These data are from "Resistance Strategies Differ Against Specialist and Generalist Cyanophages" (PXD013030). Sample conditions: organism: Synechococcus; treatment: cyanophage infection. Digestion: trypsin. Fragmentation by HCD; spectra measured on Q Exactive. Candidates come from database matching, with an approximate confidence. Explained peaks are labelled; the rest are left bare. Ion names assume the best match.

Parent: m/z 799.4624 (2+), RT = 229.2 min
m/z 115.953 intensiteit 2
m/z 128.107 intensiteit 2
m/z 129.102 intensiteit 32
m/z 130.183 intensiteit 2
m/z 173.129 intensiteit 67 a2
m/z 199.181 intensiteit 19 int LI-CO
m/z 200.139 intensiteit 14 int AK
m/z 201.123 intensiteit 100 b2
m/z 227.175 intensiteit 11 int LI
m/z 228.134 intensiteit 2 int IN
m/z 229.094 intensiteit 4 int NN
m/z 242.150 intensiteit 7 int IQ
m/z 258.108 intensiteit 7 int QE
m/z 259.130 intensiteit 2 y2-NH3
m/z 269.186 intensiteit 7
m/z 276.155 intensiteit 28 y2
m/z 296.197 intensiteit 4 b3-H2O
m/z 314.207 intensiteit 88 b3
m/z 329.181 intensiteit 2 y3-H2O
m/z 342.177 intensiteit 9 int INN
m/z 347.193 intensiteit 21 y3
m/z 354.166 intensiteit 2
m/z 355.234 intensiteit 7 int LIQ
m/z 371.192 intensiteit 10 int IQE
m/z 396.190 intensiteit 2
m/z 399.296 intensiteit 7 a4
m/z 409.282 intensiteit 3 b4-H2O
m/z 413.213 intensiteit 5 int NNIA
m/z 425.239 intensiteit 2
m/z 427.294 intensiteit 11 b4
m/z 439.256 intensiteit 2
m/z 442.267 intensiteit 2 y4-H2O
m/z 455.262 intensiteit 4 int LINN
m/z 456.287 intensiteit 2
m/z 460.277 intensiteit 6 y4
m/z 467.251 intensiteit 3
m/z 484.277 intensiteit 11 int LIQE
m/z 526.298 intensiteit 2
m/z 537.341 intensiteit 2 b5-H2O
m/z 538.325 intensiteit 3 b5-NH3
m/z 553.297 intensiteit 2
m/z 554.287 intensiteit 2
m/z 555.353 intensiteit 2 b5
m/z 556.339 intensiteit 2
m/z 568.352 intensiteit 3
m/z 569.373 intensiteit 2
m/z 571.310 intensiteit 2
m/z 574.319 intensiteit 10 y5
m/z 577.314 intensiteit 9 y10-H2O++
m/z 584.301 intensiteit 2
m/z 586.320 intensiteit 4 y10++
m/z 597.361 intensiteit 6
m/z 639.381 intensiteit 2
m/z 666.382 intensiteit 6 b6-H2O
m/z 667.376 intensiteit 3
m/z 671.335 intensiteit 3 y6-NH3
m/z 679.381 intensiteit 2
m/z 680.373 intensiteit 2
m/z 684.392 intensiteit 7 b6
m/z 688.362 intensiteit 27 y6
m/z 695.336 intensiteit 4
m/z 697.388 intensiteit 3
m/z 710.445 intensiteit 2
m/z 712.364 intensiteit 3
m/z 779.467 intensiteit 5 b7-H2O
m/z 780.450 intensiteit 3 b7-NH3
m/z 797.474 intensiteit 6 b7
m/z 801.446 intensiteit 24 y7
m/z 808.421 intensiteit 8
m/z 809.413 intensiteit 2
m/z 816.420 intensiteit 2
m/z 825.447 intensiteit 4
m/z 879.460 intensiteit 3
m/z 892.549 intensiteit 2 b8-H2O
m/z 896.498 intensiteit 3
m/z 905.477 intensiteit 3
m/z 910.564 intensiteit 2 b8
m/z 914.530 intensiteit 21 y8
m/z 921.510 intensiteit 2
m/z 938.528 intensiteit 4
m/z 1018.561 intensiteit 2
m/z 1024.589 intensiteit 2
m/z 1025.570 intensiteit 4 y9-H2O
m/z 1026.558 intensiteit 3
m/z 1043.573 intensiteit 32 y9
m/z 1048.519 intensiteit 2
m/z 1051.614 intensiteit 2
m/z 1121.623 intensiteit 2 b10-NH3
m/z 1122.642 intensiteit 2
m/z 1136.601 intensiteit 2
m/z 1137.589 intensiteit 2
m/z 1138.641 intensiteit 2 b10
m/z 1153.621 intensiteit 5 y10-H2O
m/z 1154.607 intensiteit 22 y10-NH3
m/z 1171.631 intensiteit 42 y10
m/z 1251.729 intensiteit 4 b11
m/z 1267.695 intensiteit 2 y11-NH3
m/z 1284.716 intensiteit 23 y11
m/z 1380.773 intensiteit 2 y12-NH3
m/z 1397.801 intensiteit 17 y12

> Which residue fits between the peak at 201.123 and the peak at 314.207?
Measured gap 113.084 versus residue mass 113.084: a match to leucine or isoleucine (L/I).

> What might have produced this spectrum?
TVLIQELINNIAKE
Probability: 99%
Could also be: none